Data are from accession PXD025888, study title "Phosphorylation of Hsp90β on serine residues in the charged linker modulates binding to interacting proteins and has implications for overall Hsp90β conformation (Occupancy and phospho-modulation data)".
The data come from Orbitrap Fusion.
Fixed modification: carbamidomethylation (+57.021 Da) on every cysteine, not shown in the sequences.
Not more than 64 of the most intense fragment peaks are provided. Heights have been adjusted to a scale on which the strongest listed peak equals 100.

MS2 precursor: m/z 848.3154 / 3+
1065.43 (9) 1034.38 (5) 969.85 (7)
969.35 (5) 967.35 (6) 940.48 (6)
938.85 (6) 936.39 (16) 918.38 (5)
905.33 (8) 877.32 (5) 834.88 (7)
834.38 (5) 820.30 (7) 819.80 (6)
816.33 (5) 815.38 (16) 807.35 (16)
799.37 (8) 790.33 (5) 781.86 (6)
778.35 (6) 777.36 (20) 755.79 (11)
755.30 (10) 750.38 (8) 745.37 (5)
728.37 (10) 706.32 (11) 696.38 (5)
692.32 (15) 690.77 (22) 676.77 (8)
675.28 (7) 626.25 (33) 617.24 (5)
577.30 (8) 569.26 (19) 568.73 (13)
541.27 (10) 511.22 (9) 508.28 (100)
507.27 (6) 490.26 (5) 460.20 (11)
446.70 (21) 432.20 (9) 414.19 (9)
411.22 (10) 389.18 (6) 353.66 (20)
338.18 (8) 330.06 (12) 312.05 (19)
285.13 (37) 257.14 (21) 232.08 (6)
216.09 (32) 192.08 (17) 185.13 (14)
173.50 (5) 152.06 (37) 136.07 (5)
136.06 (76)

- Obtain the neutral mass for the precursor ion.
  2541.924 Da, where the mass equals 3 times (m/z − 1.00728).

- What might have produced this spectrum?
  HFFHHADEDDEEEDDS(ph)PPER(+10)
P(correct): 99%

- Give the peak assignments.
  185.13 y(1), 257.14 a(2), 285.13 b(2), 353.66 b(5) 2+, 389.18 b(6) 2+, 411.22 y(3), 414.19 b(3)-H2O, 432.20 b(3), 446.70 b(7) 2+, 490.26 y(4)-H2O, 508.28 y(4), 511.22 b(8) 2+, 541.27 a(4), 568.73 b(9) 2+, 569.26 b(4), 577.30 y(5)-H3PO4, 617.24 b(10)-H2O 2+, 626.25 b(10) 2+, 675.28 y(5), 690.77 b(11) 2+, 692.32 y(6)-H3PO4, 706.32 b(5), 755.30 b(12) 2+, 755.79 b(12) 2+ isotope, 777.36 b(6), 778.35 b(6) isotope, 807.35 y(7)-H3PO4, 819.80 b(13) 2+, 820.30 b(13) 2+ isotope, 877.32 b(14) 2+, 905.33 y(7), 936.39 y(8)-H3PO4, 938.85 y(16)-H3PO4 2+, 969.35 b(16)-H3PO4 2+, 969.85 b(16)-H3PO4 2+ isotope, 1034.38 y(8), 1065.43 y(9)-H3PO4

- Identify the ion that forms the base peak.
  The annotation at m/z 508.28 is y(4), which stands for the last 4 residues (PPER), charge 1+.